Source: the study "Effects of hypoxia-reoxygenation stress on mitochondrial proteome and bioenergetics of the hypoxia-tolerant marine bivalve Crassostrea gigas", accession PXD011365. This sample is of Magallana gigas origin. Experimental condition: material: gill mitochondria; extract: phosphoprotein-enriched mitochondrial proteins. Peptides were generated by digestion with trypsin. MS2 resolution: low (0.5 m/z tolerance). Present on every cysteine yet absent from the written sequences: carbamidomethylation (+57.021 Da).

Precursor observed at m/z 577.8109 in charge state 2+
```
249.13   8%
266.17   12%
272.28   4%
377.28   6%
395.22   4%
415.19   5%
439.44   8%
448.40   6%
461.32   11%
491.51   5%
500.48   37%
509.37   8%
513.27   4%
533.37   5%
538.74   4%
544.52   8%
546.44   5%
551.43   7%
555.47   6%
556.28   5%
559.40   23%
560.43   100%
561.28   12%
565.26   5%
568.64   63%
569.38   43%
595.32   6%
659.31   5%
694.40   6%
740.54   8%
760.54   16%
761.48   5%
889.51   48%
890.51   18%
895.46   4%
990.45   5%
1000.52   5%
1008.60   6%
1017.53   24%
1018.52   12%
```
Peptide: HQETVVNSLK
Match probability: 0.99
Theoretical neutral mass: 1153.6091 Da; Bond coverage: 8 of 9; Observed mass: 1153.607 Da; Order not shown by the fragments: N7-S8
Interpreted peaks:
- 560.43: y5+
- 568.64: prec-H2O++
- 889.51: y8+
- 500.48: y9-H2O++
- 1017.53: y9+
- 890.51: y8+ iso1
- 760.54: y7+
- 1018.52: y9+ iso1
- 561.28: y5+ iso1
- 266.17: b2+
- 461.32: y4+
- 249.13: b2-NH3+
- 439.44: b8-H2O++
- 509.37: y9++
- 694.40: b6+
- 1008.60: b9+
- 377.28: b3-H2O+
- 595.32: b5+
- 659.31: y6+
- 761.48: y7+ iso1
- 1000.52: y9-NH3+
- 990.45: b9-H2O+
- 395.22: b3+
- 895.46: b8+